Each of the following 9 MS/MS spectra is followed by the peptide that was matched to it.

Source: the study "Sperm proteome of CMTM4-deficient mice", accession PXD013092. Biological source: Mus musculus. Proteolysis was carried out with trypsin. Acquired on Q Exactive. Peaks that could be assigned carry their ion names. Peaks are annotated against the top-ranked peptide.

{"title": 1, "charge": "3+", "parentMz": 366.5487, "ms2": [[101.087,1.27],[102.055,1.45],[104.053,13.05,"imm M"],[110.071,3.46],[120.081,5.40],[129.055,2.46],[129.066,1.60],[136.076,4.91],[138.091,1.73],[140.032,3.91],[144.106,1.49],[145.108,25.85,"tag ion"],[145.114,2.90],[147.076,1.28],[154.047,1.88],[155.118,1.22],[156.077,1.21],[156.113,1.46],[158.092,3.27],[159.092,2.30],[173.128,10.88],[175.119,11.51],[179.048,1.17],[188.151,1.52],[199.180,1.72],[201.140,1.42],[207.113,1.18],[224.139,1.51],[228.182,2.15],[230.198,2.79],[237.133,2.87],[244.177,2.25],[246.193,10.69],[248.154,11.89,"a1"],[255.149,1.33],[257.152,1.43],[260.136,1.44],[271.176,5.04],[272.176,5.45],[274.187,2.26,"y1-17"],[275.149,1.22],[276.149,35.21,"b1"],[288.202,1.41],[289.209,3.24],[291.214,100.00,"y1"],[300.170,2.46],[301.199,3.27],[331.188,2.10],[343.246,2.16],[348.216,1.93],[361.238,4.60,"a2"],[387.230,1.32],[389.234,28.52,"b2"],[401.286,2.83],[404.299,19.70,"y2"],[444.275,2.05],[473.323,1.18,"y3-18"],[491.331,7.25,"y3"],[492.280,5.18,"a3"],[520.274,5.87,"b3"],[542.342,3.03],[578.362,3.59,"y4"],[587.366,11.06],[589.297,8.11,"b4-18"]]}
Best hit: [iTRAQ4plex]-MLMSSIK[iTRAQ4plex] (confidence 0.99)

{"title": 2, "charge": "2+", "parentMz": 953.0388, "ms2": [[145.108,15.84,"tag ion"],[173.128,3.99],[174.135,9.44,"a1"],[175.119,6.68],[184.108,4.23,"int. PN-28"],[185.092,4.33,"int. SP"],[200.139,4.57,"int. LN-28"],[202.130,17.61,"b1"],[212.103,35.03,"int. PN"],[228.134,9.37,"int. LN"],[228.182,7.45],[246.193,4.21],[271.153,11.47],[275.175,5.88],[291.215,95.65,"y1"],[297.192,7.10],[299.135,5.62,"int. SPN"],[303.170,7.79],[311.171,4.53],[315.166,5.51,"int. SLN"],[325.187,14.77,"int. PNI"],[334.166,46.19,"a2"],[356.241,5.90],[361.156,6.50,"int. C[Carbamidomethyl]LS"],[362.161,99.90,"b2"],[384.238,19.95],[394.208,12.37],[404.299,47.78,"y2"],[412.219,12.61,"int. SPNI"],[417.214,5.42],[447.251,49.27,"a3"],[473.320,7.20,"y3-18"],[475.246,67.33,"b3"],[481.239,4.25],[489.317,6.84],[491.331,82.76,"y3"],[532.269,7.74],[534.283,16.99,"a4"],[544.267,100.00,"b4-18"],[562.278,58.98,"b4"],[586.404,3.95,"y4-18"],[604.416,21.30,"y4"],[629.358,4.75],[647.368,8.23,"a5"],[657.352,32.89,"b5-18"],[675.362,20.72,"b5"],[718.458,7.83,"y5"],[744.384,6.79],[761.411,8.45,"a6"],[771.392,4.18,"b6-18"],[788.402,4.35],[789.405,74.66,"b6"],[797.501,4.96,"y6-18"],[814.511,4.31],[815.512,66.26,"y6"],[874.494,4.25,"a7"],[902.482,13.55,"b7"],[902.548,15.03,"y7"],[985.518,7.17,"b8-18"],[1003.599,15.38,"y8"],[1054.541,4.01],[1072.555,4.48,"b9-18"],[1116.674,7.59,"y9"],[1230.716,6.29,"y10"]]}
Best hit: [iTRAQ4plex]-GC[Carbamidomethyl]LSLNLTSPNISLK[iTRAQ4plex] (confidence 0.99)

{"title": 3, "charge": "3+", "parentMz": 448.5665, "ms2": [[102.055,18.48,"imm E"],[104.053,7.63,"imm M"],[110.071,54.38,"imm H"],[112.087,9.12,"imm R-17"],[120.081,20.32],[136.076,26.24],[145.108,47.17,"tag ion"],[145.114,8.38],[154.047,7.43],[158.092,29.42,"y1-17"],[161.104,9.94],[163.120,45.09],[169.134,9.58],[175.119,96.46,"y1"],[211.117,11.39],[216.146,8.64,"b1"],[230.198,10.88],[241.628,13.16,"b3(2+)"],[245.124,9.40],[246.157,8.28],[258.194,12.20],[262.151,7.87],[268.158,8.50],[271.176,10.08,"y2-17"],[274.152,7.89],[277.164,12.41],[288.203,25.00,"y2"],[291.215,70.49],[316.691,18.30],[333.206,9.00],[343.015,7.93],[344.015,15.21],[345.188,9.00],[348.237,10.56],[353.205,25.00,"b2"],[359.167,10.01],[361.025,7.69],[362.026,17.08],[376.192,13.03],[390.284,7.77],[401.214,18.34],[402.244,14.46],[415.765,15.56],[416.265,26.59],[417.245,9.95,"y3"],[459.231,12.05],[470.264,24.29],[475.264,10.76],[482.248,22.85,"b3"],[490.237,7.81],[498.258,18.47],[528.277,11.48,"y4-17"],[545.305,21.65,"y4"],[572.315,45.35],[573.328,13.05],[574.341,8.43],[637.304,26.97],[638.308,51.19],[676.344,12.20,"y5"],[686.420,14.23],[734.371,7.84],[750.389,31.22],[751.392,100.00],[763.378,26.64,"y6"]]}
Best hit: [iTRAQ4plex]-AHEVSMQELR (confidence 0.99)

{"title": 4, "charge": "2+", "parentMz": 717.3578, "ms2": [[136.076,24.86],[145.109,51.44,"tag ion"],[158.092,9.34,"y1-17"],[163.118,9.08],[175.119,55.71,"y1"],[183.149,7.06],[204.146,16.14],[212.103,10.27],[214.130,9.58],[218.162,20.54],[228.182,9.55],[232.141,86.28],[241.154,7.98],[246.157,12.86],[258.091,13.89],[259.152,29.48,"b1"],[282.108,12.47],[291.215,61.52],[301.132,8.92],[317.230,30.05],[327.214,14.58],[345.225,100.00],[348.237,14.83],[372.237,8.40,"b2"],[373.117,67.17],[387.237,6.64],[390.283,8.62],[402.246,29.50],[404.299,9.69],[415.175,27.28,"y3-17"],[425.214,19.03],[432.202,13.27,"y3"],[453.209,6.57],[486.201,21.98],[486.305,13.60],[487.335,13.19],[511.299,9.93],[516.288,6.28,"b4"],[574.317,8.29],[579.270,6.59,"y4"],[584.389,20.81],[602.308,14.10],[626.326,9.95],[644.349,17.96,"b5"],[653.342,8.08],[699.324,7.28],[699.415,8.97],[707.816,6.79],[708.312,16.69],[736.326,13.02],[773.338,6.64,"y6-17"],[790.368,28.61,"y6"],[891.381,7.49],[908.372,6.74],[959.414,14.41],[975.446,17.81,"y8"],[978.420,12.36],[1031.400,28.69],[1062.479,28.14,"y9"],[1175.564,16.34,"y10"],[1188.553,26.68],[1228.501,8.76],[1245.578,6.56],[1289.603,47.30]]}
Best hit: [iTRAQ4plex]-NLSGQPNFPC[Carbamidomethyl]R (confidence 0.99)

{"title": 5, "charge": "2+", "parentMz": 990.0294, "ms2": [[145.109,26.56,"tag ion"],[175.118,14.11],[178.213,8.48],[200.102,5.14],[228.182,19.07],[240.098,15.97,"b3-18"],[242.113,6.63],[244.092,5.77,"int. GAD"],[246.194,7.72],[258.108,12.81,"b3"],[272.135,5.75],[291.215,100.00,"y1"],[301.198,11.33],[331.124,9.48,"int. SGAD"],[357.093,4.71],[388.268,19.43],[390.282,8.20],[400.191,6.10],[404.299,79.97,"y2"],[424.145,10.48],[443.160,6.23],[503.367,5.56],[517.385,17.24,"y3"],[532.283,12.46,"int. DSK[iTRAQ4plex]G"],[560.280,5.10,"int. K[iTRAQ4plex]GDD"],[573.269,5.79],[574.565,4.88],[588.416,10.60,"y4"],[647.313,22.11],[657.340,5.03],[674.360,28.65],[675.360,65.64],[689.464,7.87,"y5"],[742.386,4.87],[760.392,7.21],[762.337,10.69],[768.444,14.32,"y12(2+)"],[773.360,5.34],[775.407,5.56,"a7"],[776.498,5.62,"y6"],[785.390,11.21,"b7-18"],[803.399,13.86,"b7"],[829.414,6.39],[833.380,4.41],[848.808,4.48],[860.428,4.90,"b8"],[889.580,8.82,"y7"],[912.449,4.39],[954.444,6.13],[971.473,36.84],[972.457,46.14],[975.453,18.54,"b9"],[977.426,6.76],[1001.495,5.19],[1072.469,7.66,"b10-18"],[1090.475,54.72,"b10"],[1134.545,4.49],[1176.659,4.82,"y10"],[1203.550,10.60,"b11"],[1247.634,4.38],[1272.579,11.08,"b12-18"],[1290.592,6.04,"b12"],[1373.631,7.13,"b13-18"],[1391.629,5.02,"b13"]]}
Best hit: [Acetyl]-ASGADSK[iTRAQ4plex]GDDLSTAILK[iTRAQ4plex] (confidence 0.99)

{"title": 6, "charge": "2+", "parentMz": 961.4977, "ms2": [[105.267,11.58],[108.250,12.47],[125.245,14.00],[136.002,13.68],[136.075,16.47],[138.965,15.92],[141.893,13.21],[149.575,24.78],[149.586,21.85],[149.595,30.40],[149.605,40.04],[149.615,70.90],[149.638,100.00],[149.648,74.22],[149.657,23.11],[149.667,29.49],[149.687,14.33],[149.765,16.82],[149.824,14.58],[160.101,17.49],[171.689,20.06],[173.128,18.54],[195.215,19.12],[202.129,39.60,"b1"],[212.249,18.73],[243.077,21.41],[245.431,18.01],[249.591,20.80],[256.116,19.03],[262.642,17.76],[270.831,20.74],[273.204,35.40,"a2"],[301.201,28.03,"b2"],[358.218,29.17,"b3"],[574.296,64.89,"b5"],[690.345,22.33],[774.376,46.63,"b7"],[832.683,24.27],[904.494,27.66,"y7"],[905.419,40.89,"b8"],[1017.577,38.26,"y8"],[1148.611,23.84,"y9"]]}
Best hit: [iTRAQ4plex]-GVGTDEAMLIEILC[Carbamidomethyl]TR (confidence 0.90)

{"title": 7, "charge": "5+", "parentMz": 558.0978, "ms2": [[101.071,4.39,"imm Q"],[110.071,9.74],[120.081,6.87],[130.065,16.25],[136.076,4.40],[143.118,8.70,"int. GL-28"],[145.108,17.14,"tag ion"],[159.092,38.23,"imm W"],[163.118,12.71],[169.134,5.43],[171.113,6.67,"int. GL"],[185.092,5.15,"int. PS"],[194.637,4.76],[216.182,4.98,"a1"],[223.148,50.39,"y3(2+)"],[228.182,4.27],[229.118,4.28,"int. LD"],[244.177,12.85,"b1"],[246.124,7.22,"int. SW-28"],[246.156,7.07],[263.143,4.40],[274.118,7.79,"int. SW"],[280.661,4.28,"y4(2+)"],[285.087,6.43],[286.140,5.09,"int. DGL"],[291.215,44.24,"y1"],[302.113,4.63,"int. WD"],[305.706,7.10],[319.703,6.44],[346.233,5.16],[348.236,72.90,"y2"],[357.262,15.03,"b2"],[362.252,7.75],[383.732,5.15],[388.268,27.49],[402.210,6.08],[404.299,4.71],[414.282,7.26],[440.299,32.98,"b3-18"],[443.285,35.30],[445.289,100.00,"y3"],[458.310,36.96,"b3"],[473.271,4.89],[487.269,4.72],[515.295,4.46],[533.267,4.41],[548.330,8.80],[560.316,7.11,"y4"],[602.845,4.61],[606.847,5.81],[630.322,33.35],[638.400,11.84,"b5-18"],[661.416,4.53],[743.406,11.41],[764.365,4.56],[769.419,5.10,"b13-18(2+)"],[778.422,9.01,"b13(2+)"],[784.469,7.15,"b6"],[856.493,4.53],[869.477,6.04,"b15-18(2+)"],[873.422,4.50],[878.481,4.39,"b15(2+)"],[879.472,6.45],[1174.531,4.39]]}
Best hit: [iTRAQ4plex]-VLTPTQVMNRPSSISWDGLDPGK[iTRAQ4plex] (confidence 0.90)

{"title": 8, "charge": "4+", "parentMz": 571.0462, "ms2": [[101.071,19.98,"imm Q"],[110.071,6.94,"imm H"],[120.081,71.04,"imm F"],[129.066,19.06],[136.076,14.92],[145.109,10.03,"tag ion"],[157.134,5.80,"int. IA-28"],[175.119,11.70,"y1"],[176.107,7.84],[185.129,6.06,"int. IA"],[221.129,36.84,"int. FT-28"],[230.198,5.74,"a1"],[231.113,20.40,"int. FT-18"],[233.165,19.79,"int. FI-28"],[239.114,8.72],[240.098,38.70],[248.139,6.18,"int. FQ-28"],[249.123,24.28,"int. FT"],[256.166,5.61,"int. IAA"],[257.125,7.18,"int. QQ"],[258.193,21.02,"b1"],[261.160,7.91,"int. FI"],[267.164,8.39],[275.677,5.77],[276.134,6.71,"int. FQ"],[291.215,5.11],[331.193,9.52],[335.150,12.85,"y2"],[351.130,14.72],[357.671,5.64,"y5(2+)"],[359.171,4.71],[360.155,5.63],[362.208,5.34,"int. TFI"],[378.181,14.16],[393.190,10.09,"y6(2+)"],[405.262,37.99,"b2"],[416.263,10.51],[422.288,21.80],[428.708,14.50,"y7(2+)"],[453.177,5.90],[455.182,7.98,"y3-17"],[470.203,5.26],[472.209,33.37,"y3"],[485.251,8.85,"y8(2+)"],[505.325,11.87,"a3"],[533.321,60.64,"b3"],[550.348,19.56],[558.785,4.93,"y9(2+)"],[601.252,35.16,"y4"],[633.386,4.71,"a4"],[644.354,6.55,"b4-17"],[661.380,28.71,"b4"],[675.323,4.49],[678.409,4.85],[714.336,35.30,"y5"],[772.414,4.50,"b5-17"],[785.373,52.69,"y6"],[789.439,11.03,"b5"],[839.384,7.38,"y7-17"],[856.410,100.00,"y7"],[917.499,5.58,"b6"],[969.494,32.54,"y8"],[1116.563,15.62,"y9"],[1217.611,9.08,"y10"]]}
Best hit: [iTRAQ4plex]-LFQQQQFTFIAALEHC[Carbamidomethyl]R (confidence 0.99)

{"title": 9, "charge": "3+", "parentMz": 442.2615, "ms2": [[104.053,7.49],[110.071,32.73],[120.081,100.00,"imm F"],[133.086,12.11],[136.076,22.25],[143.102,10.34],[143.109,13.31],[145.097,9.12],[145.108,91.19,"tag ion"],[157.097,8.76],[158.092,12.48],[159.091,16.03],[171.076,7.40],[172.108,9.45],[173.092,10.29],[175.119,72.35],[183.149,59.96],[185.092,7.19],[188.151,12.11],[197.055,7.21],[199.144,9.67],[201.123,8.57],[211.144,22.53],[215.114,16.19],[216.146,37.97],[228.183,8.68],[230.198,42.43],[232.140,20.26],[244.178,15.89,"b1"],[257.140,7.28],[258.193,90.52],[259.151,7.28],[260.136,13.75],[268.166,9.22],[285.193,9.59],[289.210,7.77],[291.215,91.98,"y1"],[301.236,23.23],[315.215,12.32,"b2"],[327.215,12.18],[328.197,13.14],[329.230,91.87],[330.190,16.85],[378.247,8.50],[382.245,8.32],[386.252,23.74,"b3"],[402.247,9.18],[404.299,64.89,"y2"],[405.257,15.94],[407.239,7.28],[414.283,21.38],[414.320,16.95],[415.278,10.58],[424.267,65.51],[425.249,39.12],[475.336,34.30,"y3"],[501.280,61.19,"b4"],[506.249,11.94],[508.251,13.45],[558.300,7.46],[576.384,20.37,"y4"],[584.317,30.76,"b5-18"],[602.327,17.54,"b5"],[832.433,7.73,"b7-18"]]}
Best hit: [iTRAQ4plex]-VAADTFTALK[iTRAQ4plex] (confidence 0.99)